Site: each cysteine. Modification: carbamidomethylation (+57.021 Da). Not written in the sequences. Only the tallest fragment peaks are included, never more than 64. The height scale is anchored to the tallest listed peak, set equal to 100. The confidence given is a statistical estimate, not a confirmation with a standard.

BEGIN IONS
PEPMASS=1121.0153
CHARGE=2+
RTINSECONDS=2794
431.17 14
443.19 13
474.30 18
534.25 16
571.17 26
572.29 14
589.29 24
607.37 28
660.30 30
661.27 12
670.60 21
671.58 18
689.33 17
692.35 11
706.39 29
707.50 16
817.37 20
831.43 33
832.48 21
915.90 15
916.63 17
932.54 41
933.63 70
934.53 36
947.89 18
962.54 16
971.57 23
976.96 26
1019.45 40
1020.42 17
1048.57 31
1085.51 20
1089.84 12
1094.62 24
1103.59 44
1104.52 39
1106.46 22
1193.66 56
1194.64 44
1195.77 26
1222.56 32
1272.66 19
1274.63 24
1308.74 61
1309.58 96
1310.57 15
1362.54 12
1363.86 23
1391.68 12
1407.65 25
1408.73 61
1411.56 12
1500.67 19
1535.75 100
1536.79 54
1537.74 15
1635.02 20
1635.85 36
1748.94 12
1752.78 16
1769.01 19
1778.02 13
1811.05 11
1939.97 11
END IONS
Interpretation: SSGDFLVQVDSSSTGNWGNQR
Confidence in the match: almost certain, 99%
Molecular formula: C93H141N29O36; Explained intensity: 58%; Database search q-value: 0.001; Protein match: Uncharacterized protein (ACA1_164740, L8GSP2); Position in protein: 194-214; Cleavage: one end was not made by the enzyme
Fragment annotation: 474.30 is y4, 589.29 is b6-H2O, 607.37 is b6, 660.30 is y5, 661.27 is y5 isotope, 706.39 is b7, 707.50 is b7 isotope, 817.37 is b8-NH3, 831.43 is y7, 832.48 is y7 isotope, 916.63 is b9-NH3, 932.54 is y8, 933.63 is b9, 934.53 is b9 isotope, 1019.45 is y9, 1020.42 is y9 isotope, 1048.57 is b10, 1106.46 is y10, 1193.66 is y11, 1194.64 is y11 isotope, 1222.56 is b12, 1308.74 is y12, 1309.58 is b13, 1310.57 is b13 isotope, 1407.65 is y13, 1535.75 is y14, 1536.79 is y14 isotope, 1635.02 is y15

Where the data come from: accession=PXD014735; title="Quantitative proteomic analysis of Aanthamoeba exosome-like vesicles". Sampled organism(s): Acanthamoeba castellanii. Experimental condition: strain: ATCC 30010; material: extracellular vesicles from culture supernatant; medium: PYG medium (proteose peptone yeast extract glucose); extract: exosome-like vesicle protein, trypsin digest, desalted. Enzyme used for proteolysis: trypsin. Recorded with CID fragmentation (instrument: LTQ Orbitrap). Low-resolution MS/MS; allow 0.5 m/z on fragment masses.